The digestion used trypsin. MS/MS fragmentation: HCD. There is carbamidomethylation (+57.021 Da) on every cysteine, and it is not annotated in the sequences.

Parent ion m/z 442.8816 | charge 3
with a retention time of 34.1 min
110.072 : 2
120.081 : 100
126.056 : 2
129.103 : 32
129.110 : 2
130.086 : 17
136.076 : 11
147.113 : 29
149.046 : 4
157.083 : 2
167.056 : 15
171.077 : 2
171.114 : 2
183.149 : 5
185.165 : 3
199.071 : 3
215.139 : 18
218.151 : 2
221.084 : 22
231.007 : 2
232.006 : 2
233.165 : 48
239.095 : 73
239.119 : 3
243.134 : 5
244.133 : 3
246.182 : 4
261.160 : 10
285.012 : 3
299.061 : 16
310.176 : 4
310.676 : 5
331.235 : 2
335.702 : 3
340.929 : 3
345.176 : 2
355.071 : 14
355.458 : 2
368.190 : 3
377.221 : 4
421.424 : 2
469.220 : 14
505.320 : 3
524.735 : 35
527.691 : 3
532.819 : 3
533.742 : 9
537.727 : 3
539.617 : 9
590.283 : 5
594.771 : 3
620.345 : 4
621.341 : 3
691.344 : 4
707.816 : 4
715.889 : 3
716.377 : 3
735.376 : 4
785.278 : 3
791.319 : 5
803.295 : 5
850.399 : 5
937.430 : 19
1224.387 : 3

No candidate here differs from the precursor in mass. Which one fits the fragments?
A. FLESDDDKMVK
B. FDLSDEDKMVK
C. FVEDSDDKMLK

A (FLESDDDKMVK). Per candidate, the matched b and y ions number 14 for A, 7 for B and 2 for C.

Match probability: 99%
Fragment annotation: Imm-F 120.081, y1-H2O 129.103, y1-NH3 130.086, y1 147.113, int(LE-CO) 215.139, a2 233.165, int(LE) 243.134, y2 246.182, b2 261.160, y5^2 310.676, y6^2 368.190, y3 377.221, y8^2 469.220, y4 505.320, y9-H2O^2 524.735, y9^2 533.742, y10^2 590.283, y5 620.345, y6 735.376, y7 850.399, y8 937.430